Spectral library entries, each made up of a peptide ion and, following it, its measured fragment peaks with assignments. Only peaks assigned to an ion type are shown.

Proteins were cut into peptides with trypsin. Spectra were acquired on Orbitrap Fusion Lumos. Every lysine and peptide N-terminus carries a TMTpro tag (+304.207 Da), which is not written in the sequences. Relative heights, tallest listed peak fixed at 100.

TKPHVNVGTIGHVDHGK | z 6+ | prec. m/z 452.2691
'419.79': 100 "b2^2+", '429.27': 52 "b6^3+", '508.34': 39 "y2", '536.84': 39 "b4^2+", '110.07': 37 "immonium H", '305.21': 30 "whole tag", '358.23': 28 "b4^3+", '527.29': 27 "y7^2+", '481.30': 25 "b8^3+", '462.29': 19 "b7^3+"
'760.43': 16 "y4", '645.40': 14 "y3", '662.87': 13 "y10^2+", '323.20': 13 "y3^2+", '195.09': 12 "int(GH)", '391.25': 11 "b5^3+", '186.12': 10 "int(VN-CO)", '214.12': 9 "int(VN)", '518.29': 8 "y7-H2O^2+", '380.72': 8 "y4^2+"
'514.98': 7 "b9^3+", '643.40': 7 "b6^2+", '237.13': 6 "int(HV)", '294.16': 6 "int(GHV)", '209.14': 5 "int(HV-CO)"
Reliability: 0.99

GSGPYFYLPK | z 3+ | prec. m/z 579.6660
'548.37': 100 "y2", '766.40': 72 "b5", '913.47': 40 "b6", '506.29': 38 "b3", '120.08': 34 "immonium F", '136.08': 33 "immonium Y", '451.32': 27 "y1", '274.69': 23 "y2^2+", '738.41': 14 "a5", '885.48': 13 "a6"
'1076.54': 8 "b7", '305.21': 5 "whole tag", '661.46': 4 "y3", '1048.54': 4 "a7", '449.27': 4 "b2", '283.14': 4 "int(YF-CO)", '362.24': 3 "b1", '488.28': 2 "b3-H2O", '311.14': 1 "int(YF)", '824.52': 1 "y4"
'748.39': 1 "b5-H2O", '603.34': 1 "b4"
Reliability: 0.99